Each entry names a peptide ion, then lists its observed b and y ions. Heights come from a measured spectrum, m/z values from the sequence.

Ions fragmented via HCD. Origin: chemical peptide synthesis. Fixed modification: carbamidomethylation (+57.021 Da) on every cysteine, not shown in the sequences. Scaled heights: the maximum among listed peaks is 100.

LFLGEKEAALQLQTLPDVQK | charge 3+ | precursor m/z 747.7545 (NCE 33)
147.113   10.0 = y1
261.160   36.8 = b2
275.171   12.8 = y2
293.663   4.2 = y5²⁺
374.240   19.9 = y3
374.244   19.9 = b3
431.265   2.2 = b4
480.263   4.6 = b9²⁺
489.267   5.5 = y4
536.805   2.4 = b10²⁺
560.308   4.1 = b5
586.320   100.0 = y5
600.835   5.3 = b11²⁺
688.403   3.1 = b6
800.451   49.4 = y7
817.445   4.6 = b7
888.483   8.0 = b8
928.510   20.0 = y8
959.520   30.5 = b9
1041.594   14.5 = y9
1072.604   20.8 = b10
1169.652   2.9 = y10
1200.662   13.1 = b11
1313.746   3.3 = b12

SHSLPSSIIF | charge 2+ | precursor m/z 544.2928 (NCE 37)
166.086   71.4 = y1
225.098   65.3 = b2
279.170   65.7 = y2
312.130   61.5 = b3
425.214   100.0 = b4
522.267   6.0 = b5
609.299   15.5 = b6
696.331   72.6 = b7
809.415   46.7 = b8
922.499   3.7 = b9

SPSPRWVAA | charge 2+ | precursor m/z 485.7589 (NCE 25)
161.092   64.7 = y2
185.092   59.3 = b2
260.160   3.1 = y3
272.124   21.5 = b3
350.200   2.6 = y6²⁺
356.182   6.5 = b6²⁺
393.716   16.2 = y7²⁺
405.716   48.0 = b7²⁺
441.235   100.0 = b8²⁺
442.243   87.6 = y8²⁺
525.278   4.2 = b5
602.341   3.2 = y5
699.394   86.5 = y6
711.357   13.8 = b6
786.426   99.8 = y7
810.426   90.6 = b7
881.463   27.0 = b8
883.478   5.3 = y8

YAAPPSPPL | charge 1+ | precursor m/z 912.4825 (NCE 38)
132.102   0.3 = y1
229.155   51.5 = y2
235.108   9.5 = b2
306.145   2.7 = b3
326.207   100.0 = y3
403.198   1.4 = b4
413.239   3.7 = y4
500.250   0.5 = b5
510.292   3.2 = y5
587.282   0.9 = b6
607.345   35.5 = y6

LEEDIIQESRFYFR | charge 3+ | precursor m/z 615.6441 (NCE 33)
175.119   8.3 = y1
243.134   28.1 = b2
322.187   1.4 = y2
372.177   2.0 = b3
394.714   0.2 = y5²⁺
438.230   7.9 = y6²⁺
485.251   1.4 = y3
487.203   4.4 = b4
502.751   3.7 = y7²⁺
566.780   13.4 = y8²⁺
600.288   0.9 = b5
623.322   29.0 = y9²⁺
632.319   2.4 = y4
679.864   33.6 = y10²⁺
713.372   0.2 = b6
737.378   30.9 = y11²⁺
762.372   0.2 = b12²⁺
788.420   0.2 = y5
801.899   100.0 = y12²⁺
866.420   42.3 = y13²⁺
875.452   1.1 = y6
1004.495   0.4 = y7
1132.553   0.4 = y8

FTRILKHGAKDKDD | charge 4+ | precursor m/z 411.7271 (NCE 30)
134.045   13.2 = y1
249.072   5.1 = y2
295.807   5.7 = y8³⁺
374.677   4.6 = y7²⁺
377.167   3.3 = y3
405.224   6.0 = b3
443.207   29.8 = y8²⁺
465.928   14.1 = y12³⁺
492.194   9.2 = y4
499.611   100.0 = y13³⁺
504.288   4.8 = b13³⁺
507.254   6.2 = y9²⁺
512.806   4.3 = b9²⁺
518.309   7.4 = b4
563.796   3.0 = y10²⁺
620.289   3.9 = y5
631.393   4.0 = b5
691.326   3.7 = y6
748.347   15.8 = y7
759.488   6.2 = b6
885.406   4.7 = y8

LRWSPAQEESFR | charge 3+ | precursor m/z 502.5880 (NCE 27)
175.119   15.3 = y1
205.113   0.7 = y3²⁺
269.635   0.8 = y4²⁺
270.192   6.2 = b2
272.156   9.2 = b4²⁺
320.682   48.8 = b5²⁺
322.187   11.3 = y2
334.156   1.3 = y5²⁺
356.200   42.2 = b6²⁺
398.185   7.4 = y6²⁺
409.219   46.7 = y3
420.230   22.0 = b7²⁺
456.272   2.5 = b3
482.230   9.8 = y8²⁺
484.751   10.9 = b8²⁺
525.746   0.7 = y9²⁺
538.262   65.7 = y4
543.304   91.0 = b4
549.272   1.3 = b9²⁺
592.788   0.6 = b10²⁺
640.357   0.7 = b5
667.305   100.0 = y5
696.836   1.0 = y11²⁺
711.394   73.0 = b6
795.363   40.0 = y6
839.452   16.6 = b7
866.400   7.0 = y7
963.453   1.0 = y8
968.495   3.5 = b8

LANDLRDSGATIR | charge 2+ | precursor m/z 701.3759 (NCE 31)
175.119   24.9 = y1
185.128   4.1 = b2
288.203   1.9 = y2
299.171   2.1 = b3
389.251   2.0 = y3
414.198   2.6 = b4
494.780   100.0 = y9²⁺
517.309   1.6 = y5
552.294   2.2 = y10²⁺
557.778   1.7 = b11²⁺
604.341   26.8 = y6
609.315   1.8 = y11²⁺
644.834   2.2 = y12²⁺
719.368   11.6 = y7
798.410   19.7 = b7
1013.501   4.6 = b10
1114.549   7.2 = b11
1227.633   8.7 = b12

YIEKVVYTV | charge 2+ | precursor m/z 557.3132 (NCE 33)
118.086   51.7 = y1
219.134   100.0 = y2
277.155   40.1 = b2
317.184   2.9 = b5²⁺
366.718   1.3 = b6²⁺
382.197   7.1 = y3
406.197   17.2 = b3
448.250   1.0 = b7²⁺
475.781   3.1 = y8²⁺
481.266   1.5 = y4
534.292   18.3 = b4
580.334   1.0 = y5
633.361   44.4 = b5
708.429   7.5 = y6
732.429   51.4 = b6
837.472   30.7 = y7
895.492   23.3 = b7
950.556   5.4 = y8
996.540   6.8 = b8

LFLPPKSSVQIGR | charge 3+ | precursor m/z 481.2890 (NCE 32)
175.119   9.6 = y1
232.140   2.8 = y2
261.160   31.2 = b2
345.224   4.1 = y3
374.244   1.3 = b3
437.759   6.6 = y8²⁺
473.283   4.5 = y4
486.285   27.0 = y9²⁺
534.812   100.0 = y10²⁺
572.352   1.7 = y5
591.354   7.9 = y11²⁺
746.416   20.4 = y7
874.510   7.4 = y8
971.563   27.6 = y9
1068.616   2.0 = y10

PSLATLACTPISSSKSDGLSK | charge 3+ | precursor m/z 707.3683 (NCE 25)
147.113   8.7 = y1
185.092   38.8 = b2
234.145   8.9 = y2
298.176   38.6 = b3
369.213   41.5 = b4
404.250   10.6 = y4
470.261   18.9 = b5
498.254   10.6 = y10²⁺
583.345   18.1 = b6
603.322   36.3 = y12²⁺
606.309   4.4 = y6
653.846   13.5 = y13²⁺
733.861   43.8 = y14²⁺
769.380   89.6 = y15²⁺
801.414   2.3 = b16²⁺
814.413   5.9 = b8
821.436   4.5 = y8
825.922   53.5 = y16²⁺
858.927   6.5 = b17²⁺
876.446   100.0 = y17²⁺
908.468   9.9 = y9
911.964   72.7 = y18²⁺
915.460   7.6 = b9
968.506   45.2 = y19²⁺
987.496   3.7 = b20²⁺
995.500   18.1 = y10
1012.022   31.9 = y20²⁺
1012.513   31.4 = b10
1108.584   3.7 = y11
1205.637   26.8 = y12
1306.685   5.7 = y13
1466.716   3.7 = y14

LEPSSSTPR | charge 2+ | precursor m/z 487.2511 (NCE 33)
175.119   52.4 = y1
317.661   8.6 = y6²⁺
340.187   15.4 = b3
514.251   2.0 = b5
547.283   28.5 = y5
634.315   100.0 = y6
799.383   8.7 = b8

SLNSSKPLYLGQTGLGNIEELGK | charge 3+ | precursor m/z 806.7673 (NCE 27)
147.113   4.6 = y1
201.123   27.2 = b2
204.134   31.7 = y2
315.166   8.5 = b3
317.218   19.4 = y3
402.198   7.3 = b4
446.261   15.4 = y4
486.772   5.4 = y9²⁺
489.230   5.6 = b5
495.766   6.0 = b9²⁺
515.282   2.8 = y10²⁺
552.308   8.9 = b10²⁺
565.806   14.7 = y11²⁺
575.304   24.0 = y5
580.819   4.8 = b11²⁺
617.325   7.6 = b6
629.836   4.5 = y12²⁺
644.848   7.4 = b12²⁺
658.346   3.8 = y13²⁺
688.388   12.3 = y6
695.372   20.1 = b13²⁺
714.378   1.4 = b7
714.888   17.0 = y14²⁺
723.883   5.3 = b14²⁺
780.425   4.5 = b15²⁺
802.430   16.9 = y7
827.462   12.8 = b8
859.452   100.0 = y8
865.957   1.1 = b17²⁺
901.488   4.8 = y17²⁺
922.499   4.7 = b18²⁺
965.536   2.7 = y18²⁺
972.536   26.3 = y9
987.021   0.9 = b19²⁺
990.525   35.6 = b9
1009.052   3.9 = y19²⁺
1029.557   77.1 = y10
1052.568   11.1 = y20²⁺
1103.609   24.2 = b10
1108.084   0.7 = b21²⁺
1109.589   19.8 = y21²⁺
1130.605   42.8 = y11
1160.631   14.6 = b11
1258.664   4.4 = y12
1288.690   8.5 = b12
1315.685   14.2 = y13
1389.737   2.5 = b13
1428.769   2.0 = y14
1446.759   3.8 = b14
1591.833   0.6 = y15
1730.907   0.6 = b17
1801.969   1.2 = y17